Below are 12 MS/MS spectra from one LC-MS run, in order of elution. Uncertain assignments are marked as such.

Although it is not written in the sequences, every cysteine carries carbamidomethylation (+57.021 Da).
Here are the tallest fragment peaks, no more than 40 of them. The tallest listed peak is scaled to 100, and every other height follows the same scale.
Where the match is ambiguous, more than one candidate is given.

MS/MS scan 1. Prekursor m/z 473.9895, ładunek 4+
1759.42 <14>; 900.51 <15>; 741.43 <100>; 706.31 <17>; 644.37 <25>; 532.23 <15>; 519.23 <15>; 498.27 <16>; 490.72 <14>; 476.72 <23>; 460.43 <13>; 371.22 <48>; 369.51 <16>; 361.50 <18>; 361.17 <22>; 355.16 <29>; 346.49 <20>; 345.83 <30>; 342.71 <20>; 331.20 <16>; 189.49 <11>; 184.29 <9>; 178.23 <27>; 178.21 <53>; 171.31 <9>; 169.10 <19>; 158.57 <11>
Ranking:
1) PASESPHHHTAPAK(gg)SPK (prob. 0.90)
Chemical formula: C81H125N27O26; Monoisotopic mass: 1891.9289 Da; Order not shown by the fragments: P1-A2, S3-H7, A13-K14, S15-K17
Fragment matches: 331.20 -> y3+ +SPK; 644.37 -> y5+ +AK(gg); 741.43 -> y6+ +P; 371.22 -> y6++; 169.10 -> b2+ +PA; 706.31 -> b7+; 490.72 -> b9++ +HH; 361.17 -> b10+++ +T; 532.23 -> b10-H2O++; 498.27 -> internal PAK(gg)S

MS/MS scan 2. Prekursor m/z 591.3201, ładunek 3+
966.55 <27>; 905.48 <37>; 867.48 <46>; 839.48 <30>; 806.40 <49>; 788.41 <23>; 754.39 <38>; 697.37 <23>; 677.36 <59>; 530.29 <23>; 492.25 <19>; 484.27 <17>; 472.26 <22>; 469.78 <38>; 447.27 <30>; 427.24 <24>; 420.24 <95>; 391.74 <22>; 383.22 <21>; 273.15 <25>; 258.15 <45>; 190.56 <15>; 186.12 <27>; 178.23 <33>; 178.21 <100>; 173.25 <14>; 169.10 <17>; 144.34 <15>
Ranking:
1) GRPSGK(gg)GIVEFSGKPAA (prob. 0.90)
Chemical formula: C77H126N24O24; Monoisotopic mass: 1770.9377 Da; Order not shown by the fragments: G1-K6, S12-K14, P15-A17
Fragment matches: 258.15 -> y3+ +PAA; 530.29 -> y6+ +SGK; 677.36 -> y7+ +F; 806.40 -> y8+ +E; 905.48 -> y9+ +V; 697.37 -> b6+; 754.39 -> b7+ +G; 867.48 -> b8+ +I; 966.55 -> b9+ +V; 788.41 -> y8-H2O+; 839.48 -> a8+; 273.15 -> internal SGK

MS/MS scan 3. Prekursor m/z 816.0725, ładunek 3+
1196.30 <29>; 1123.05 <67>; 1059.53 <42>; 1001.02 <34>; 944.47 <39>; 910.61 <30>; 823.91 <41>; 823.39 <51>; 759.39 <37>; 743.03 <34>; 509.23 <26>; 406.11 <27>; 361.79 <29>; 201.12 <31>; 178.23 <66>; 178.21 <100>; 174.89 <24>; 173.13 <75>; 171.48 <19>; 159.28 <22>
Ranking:
1) TVEDLK(gg)NNESQWKDSPLATR via the M+1 peak (prob. 0.90)
Chemical formula: C103H165N31O38; Monoisotopic mass: 2444.1932 Da; Order not shown by the fragments: T1-V2, E3-D4, N7-R20
Fragment matches: 823.39 -> y14++; 944.47 -> y15++ +K(gg); 1001.02 -> y16++ +L; 1123.05 -> y18++ +ED; 201.12 -> b2+ +TV; 173.13 -> a2+

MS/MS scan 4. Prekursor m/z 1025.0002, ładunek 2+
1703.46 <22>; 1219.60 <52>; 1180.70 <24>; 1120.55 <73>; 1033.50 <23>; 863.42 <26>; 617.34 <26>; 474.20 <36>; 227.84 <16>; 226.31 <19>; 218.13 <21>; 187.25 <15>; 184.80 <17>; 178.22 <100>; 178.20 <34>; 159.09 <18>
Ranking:
1) ASEWVQQVSGLMDGK(gg)GGGK via the M+1 peak (prob. 0.80)
2) ASEWVQQVSGLMDGKGGGK(gg) via the M+1 peak (prob. 0.10)
These differ only in where the modification sits.
Fragment matches (first sequence): 617.34 -> y6+; 863.42 -> y8+ +MD; 1033.50 -> y10+ +GL; 1120.55 -> y11+ +S; 1219.60 -> y12+ +V; 474.20 -> b4+; 159.09 -> immonium W

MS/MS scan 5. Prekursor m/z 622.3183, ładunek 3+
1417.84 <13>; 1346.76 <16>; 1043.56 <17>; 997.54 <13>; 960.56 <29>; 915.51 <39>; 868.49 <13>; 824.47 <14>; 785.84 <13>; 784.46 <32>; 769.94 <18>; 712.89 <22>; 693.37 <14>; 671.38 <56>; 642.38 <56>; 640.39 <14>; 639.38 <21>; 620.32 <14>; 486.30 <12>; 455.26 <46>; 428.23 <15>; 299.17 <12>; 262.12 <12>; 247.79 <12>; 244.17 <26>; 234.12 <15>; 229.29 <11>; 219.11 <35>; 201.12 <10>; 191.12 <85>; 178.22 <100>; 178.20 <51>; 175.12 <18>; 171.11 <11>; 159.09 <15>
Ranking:
1) AFNFGN(deam)GLQMLGQK(gg)PK (prob. 0.80)
2) AFN(deam)FGNGLQMLGQK(gg)PK (prob. 0.10)
Fragment matches (first sequence): 244.17 -> y2+ +PK; 486.30 -> y3+ +K(gg); 671.38 -> y5+ +GQ; 784.46 -> y6+ +L; 915.51 -> y7+ +M; 1043.56 -> y8+ +Q; 693.37 -> y12++; 219.11 -> b2+ +AF; 299.17 -> y4-NH3++; 191.12 -> a2+; 428.23 -> internal GQK(gg)

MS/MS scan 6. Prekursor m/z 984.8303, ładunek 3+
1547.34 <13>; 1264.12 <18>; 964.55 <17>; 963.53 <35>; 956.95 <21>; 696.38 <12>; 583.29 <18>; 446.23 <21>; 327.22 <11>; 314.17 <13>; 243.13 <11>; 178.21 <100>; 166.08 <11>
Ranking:
1) ELALGSNK(gg)LGDVGM(ox)AELCPGLLHPSSR via the M+1 peak (prob. 0.60)
2) anything else (prob. 0.40)
Fragment matches: 446.23 -> y4+; 583.29 -> y5+ +H; 696.38 -> y6+ +L; 963.53 -> y9+ +PGL; 243.13 -> b2+ +EL; 314.17 -> b3+ +A

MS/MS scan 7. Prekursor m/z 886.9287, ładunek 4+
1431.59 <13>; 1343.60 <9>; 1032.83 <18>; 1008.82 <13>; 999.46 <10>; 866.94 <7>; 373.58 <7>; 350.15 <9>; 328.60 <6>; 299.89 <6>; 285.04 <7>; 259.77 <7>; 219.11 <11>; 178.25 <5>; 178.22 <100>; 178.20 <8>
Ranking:
1) FAMVAPDVQIEDGK(gg)GTILISSEEGETEANNHK via the M+1 peak (prob. 0.60)
2) anything else (prob. 0.40)
Fragment matches: 999.46 -> y9+; 1431.59 -> y13+; 1008.82 -> y27+++; 219.11 -> b2+ +FA; 350.15 -> b3+ +M

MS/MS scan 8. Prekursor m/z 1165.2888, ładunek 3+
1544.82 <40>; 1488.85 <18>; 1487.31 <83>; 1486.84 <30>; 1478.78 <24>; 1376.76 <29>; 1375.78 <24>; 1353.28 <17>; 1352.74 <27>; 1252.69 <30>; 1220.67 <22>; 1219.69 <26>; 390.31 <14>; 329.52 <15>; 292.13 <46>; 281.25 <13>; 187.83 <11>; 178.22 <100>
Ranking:
1) YQLDPTASISAK(gg)VN(deam)NSSLIGVGYTQTLRPGVK via the M+1 peak (prob. 0.45)
2) YQLDPTASISAK(gg)VNN(deam)SSLIGVGYTQTLRPGVK via the M+1 peak (prob. 0.45)
Fragment matches (first sequence): 1219.69 -> y11+; 1375.78 -> y13+ +GV; 1488.85 -> y14+ +I; 1252.69 -> y23++; 1352.74 -> y25++ +SI; 1487.31 -> y28++ +PTA; 1544.82 -> y29++ +D; 292.13 -> b2+ +YQ; 1478.78 -> y28-NH3++

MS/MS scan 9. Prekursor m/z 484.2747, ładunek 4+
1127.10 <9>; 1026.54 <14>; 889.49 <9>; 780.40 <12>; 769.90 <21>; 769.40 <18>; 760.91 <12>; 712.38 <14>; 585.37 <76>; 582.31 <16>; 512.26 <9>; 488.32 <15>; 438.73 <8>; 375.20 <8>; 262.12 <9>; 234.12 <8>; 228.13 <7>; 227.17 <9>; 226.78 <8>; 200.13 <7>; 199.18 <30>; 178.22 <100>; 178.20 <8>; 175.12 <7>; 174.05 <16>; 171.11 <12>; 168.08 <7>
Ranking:
1) GLLINFIHHNW(kyn)PSLLR (prob. 0.85)
2) anything else (prob. 0.15)
Chemical formula: C91H140N26O21; Monoisotopic mass: 1933.0686 Da; Order not shown by the fragments: G1-L2, F6-I7, N10-W11, S13-L15
Fragment matches: 175.12 -> y1+ +R; 488.32 -> y4+ +SLL; 585.37 -> y5+ +P; 889.49 -> y7+ +NW(kyn); 1026.54 -> y8+ +H; 582.31 -> y9++ +H; 712.38 -> y11++ +FI; 769.40 -> y12++ +N; 171.11 -> b2+ +GL; 199.18 -> internal LL-CO; 227.17 -> internal LL; 228.13 -> internal IN; 234.12 -> internal NF-CO; 262.12 -> internal NF; 375.20 -> internal INF; 512.26 -> internal NFIH; 769.90 -> y12++ isotope

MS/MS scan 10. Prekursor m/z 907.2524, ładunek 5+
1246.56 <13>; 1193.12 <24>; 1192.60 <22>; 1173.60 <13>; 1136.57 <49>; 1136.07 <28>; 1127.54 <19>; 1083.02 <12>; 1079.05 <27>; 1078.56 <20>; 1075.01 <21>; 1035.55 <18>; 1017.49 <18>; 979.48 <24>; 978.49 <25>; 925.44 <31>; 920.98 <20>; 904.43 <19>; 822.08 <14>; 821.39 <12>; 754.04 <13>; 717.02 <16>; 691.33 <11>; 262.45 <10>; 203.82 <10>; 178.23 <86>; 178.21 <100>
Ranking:
1) RPGYGAYDAFK(gg)HAVSDPSILDSLDLNEDEREVLINNINR via the M+2 peak (prob. 0.60)
2) anything else (prob. 0.40)
Fragment matches: 920.98 -> y15++; 978.49 -> y16++ +D; 1078.56 -> y18++ +SL; 1136.07 -> y19++ +D; 1192.60 -> y20++ +L; 925.44 -> b16++; 1017.49 -> b18++ +PS; 754.04 -> b20+++ +IL; 821.39 -> b22+++ +DS; 1127.54 -> y19-NH3++; 1136.57 -> y19++ isotope

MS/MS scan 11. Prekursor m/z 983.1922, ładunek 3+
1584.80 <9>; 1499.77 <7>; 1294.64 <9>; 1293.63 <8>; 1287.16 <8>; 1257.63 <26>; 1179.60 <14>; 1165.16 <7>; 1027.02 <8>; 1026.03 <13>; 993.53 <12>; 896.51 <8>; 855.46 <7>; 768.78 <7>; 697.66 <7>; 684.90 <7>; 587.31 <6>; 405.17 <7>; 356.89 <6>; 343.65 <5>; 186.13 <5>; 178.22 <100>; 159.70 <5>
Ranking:
1) KFVFFNIPQIQYKNPWVQIMMFK via the M+1 peak (prob. 0.60)
2) anything else (prob. 0.40)
Fragment matches: 1179.60 -> y9+; 1293.63 -> y10+ +N; 1584.80 -> y12+ +YK; 896.51 -> b7+; 993.53 -> b8+ +P; 1026.03 -> b16++; 1294.64 -> y10+ isotope

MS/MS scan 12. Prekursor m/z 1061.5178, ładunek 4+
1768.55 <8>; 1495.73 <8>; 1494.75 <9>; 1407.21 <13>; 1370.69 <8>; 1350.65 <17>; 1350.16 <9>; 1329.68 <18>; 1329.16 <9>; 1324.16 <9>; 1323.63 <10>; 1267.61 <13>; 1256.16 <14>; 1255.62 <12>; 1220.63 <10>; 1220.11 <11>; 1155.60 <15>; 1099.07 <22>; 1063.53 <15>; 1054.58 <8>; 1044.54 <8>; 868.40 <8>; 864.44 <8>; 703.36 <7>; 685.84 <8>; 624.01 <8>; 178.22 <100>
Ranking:
1) LYSTSIDMWSAGCIFAELANAGRPLFPGNDVDDQLK(gg)R via the M+1 peak (prob. 0.60)
2) anything else (prob. 0.40)
Fragment matches: 1370.69 -> y11+; 685.84 -> y11++; 864.44 -> y14++ +PLF; 1063.53 -> y18++; 1099.07 -> y19++ +A; 1155.60 -> y20++ +L; 1220.11 -> y21++ +E; 1255.62 -> y22++ +A; 1329.16 -> y23++ +F

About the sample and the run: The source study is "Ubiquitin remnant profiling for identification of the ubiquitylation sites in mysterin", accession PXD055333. Organism of origin: Homo sapiens. Sample conditions: strain: HEK293T; material: cells; genotype: mysterin RING finger mutant (H4014N) overexpression; extract: K-ε-GG ubiquitin remnant peptide enrichment. Proteins were proteolysed with trypsin. How were the spectra acquired? On Orbitrap Fusion Lumos, using HCD.